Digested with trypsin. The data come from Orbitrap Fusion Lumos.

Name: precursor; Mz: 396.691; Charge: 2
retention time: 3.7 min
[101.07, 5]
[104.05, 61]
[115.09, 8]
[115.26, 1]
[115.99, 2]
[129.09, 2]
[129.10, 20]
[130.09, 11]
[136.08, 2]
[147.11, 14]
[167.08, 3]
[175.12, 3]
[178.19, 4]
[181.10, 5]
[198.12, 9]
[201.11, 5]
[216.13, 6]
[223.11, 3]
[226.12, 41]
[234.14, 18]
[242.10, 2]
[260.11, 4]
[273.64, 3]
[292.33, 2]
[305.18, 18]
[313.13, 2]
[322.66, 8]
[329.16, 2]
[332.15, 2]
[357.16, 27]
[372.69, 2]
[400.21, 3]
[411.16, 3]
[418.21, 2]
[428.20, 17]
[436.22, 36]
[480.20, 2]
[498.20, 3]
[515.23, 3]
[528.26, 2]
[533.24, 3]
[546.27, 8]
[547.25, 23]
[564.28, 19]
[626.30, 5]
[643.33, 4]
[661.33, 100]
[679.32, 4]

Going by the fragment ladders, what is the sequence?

The 2+ precursor ion, m/z 396.691, has neutral mass 791.367 Da.

y series from the C-terminal end, starting value H2O + H+ (19.018):
y1 147.11: +128.09 = K
y2 234.14: +87.03 = S
y3 305.18: +71.04 = A
y4 436.22: +131.04 = M
y5 564.28: +128.06 = Q
y6 661.33: +97.05 = P
Taking the last y ion from MH+ leaves 131.04 = M

Sequence matched: MPQMASK (theoretical mass 791.367 Da).

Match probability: 99%
Fragment matches:
147.11 y1 +K
234.14 y2 +S
305.18 y3 +A
436.22 y4 +M
564.28 y5 +Q
661.33 y6 +P
357.16 b3 +MPQ
129.10 y1-H2O
130.09 y1-NH3
216.13 y2-H2O
418.21 y4-H2O
546.27 y5-H2O
547.25 y5-NH3
273.64 y5-H2O(2+)
643.33 y6-H2O
322.66 y6-NH3(2+)
201.11 a2
329.16 a3
198.12 PQ-CO internal
226.12 PQ internal
260.11 QM internal
428.20 PQMA internal
515.23 PQMAS internal
101.07 imm(Q)
104.05 imm(M)